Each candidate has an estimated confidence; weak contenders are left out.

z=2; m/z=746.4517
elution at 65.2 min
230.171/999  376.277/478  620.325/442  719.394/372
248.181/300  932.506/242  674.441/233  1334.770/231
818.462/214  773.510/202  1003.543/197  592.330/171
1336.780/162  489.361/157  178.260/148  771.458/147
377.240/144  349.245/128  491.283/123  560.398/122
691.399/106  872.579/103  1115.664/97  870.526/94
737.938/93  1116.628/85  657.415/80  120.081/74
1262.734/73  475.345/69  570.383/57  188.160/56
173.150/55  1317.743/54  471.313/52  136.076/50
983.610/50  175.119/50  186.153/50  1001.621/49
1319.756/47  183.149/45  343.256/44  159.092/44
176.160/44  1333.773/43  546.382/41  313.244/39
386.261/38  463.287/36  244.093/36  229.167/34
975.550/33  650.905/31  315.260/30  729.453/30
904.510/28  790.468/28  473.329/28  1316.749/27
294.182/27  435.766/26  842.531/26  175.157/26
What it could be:
* (tmt)-FNEVVNALK(tmt)	confident, 99%
Mods: a TMT 6/10/11-plex tag on the N-terminus and a TMT 6/10/11-plex tag on K9 | Formula: C63[13C]8H116N14[15N]2O18 | Calculated monoisotopic mass: 1490.8863 Da | Error: +1.7 ppm | Matched intensity: 69% | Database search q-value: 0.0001 | Precursor neutral mass: 1490.889 Da
Peak identities: imm(F) 120.081, whole tag 230.171, internal NE 244.093, a1 349.245, y1 376.277, b1 377.240, a2 463.287, y2 489.361, b2 491.283, y3 560.398, a3 592.330, b3 620.325, y4-NH3 657.415, y4 674.441, a4 691.399, b4 719.394, p-NH3 2+ 737.938, y5 773.510, a5 790.468, b5 818.462, y6 872.579, a6 904.510, b6 932.506, a7 975.550, y7-H2O 983.610, y7 1001.621, b7 1003.543, y8 1115.664, b8 1116.628

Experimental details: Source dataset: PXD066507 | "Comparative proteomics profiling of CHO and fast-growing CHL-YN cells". The biological source of the sample is Cricetulus griseus. Enzyme: trypsin. Spectra from Orbitrap Fusion Lumos, fragmentation method HCD.